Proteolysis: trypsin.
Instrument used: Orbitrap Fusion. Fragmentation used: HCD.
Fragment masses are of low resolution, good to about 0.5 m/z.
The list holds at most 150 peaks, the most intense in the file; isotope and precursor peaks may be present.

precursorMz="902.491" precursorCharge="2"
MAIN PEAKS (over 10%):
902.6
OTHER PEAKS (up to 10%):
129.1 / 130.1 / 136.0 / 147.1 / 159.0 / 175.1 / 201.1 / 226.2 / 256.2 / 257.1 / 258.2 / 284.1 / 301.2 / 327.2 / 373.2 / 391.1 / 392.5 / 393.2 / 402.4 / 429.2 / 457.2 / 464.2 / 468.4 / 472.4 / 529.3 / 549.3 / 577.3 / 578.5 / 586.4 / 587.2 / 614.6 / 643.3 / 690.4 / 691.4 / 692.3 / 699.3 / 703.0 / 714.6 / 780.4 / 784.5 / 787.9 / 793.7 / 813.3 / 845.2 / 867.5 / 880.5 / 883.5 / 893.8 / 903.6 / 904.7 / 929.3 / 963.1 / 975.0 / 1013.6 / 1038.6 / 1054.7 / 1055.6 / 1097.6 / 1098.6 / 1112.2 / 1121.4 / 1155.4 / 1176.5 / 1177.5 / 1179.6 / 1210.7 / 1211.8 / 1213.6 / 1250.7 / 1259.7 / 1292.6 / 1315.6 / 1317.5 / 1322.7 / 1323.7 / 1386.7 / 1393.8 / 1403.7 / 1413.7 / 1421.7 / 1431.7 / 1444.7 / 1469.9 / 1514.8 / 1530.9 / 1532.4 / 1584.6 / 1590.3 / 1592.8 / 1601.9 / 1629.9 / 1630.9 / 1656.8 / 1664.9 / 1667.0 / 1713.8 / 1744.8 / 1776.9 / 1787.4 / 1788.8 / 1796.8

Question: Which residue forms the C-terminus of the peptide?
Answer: Arginine, i.e. R.

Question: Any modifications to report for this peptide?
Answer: No modifications to list.

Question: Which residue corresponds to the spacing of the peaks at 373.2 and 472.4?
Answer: The gap is 99.2, which matches valine (V), residue mass 99.1.

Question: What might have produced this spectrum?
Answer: DGQYLLTGGDRGVVVVR 99%

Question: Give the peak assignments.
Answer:
mz,ion
845.2,y16²⁺
175.1,y1
136.0,immonium Y
893.8,parent-H2O²⁺
577.3,b5
1097.6,y11-NH3
301.2,b3
257.1,y2-NH3
284.1,b3-NH3
1210.7,y12-NH3
784.5,y7
464.2,b4
373.2,y3
256.2,y2-H2O
1176.5,b11
549.3,a5
1211.8,y12-NH3 13C
690.4,b6
614.6,y12²⁺
1013.6,y10
1098.6,y11-NH3 13C
472.4,y4
1629.9,b16
1323.7,y13-NH3
1322.7,y13-H2O
1630.9,b16 13C
1413.7,b14-H2O
1431.7,b14
1315.6,b13-NH3
1403.7,a14
1530.9,b15
1601.9,a16

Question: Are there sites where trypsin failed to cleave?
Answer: 1, on the C-terminal side of R11.

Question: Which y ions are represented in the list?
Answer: y1, y3, y4, y7, y10, y12 and y16.

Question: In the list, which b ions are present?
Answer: b3, b4, b5, b6, b11, b14, b15 and b16.

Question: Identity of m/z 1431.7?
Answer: m/z: 1431.7 | Ion: b14 | Description: the first 14 residues (DGQYLLTGGDRGVV), charge 1+